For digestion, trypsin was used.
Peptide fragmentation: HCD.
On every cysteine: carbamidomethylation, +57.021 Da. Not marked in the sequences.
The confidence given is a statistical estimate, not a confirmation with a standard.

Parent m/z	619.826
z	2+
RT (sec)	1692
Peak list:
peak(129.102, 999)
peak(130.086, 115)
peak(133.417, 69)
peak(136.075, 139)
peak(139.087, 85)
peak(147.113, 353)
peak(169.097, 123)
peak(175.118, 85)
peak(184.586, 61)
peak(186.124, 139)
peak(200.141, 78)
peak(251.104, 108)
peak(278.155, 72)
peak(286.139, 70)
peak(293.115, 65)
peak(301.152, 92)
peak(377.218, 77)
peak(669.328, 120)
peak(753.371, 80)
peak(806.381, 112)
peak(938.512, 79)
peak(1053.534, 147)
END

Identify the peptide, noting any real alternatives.
GKDGLVYEVMK [near certain]

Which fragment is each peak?
129.10: y1-H2O, 130.09: y1-NH3, 136.08: Y immonium, 147.11: y1, 169.10: b2-NH3, 186.12: b2, 278.16: y2, 286.14: int. DGL, 293.12: int. YE, 301.15: b3, 377.22: y3, 669.33: y5, 938.51: y8, 1053.53: y9

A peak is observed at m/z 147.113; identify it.
The ion observed at m/z 147.113 is y1. It represents the last residue (K), charge 1+.

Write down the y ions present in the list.
y1, y2, y3, y5, y8 and y9.